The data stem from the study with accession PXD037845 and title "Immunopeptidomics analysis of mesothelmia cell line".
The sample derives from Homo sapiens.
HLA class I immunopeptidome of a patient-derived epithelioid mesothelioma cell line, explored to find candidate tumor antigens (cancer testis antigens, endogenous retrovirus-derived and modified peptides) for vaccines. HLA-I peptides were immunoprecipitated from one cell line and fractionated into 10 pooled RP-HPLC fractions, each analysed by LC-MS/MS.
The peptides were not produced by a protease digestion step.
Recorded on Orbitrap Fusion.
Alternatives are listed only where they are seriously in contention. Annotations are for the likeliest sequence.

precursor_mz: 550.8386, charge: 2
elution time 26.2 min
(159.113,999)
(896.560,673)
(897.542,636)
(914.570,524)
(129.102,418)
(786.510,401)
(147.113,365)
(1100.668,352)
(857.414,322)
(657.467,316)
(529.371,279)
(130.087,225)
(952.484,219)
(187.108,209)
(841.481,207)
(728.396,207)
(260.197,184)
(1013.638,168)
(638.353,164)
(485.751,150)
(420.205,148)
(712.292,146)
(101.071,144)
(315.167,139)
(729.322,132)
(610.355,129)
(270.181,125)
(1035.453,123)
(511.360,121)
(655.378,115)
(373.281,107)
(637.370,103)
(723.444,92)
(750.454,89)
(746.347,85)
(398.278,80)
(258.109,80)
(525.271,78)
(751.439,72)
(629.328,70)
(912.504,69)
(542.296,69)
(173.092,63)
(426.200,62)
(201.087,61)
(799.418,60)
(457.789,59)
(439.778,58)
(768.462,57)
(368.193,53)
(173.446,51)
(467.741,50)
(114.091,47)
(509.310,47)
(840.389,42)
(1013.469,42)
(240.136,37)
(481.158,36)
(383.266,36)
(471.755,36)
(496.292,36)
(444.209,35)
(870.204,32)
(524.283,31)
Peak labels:
147.113 → y1
260.197 → y2
373.281 → y3
529.371 → y5
657.467 → y6
786.510 → y7
914.570 → y8
457.789 → y8++
1013.638 → y9
187.108 → b2
315.167 → b3
444.209 → b4
629.328 → b6
728.396 → b7
841.481 → b8
129.102 → y1-H2O
130.087 → y1-NH3
896.560 → y8-H2O
897.542 → y8-NH3
426.200 → b4-H2O
159.113 → a2
1100.668 → precursor
258.109 → internal QE
270.181 → internal GVL
383.266 → internal GVLL
398.278 → internal KGVL
101.071 → immonium Q
Sequences that fit:
  SVQEKGVLLK (99%)
Modified residues: none
Share of listed intensity explained: 68%
Bond coverage: 9 of 9
Protein: LON peptidase N-terminal domain and RING finger protein 1 (LONRF1, Q17RB8)
Position in protein: 418-427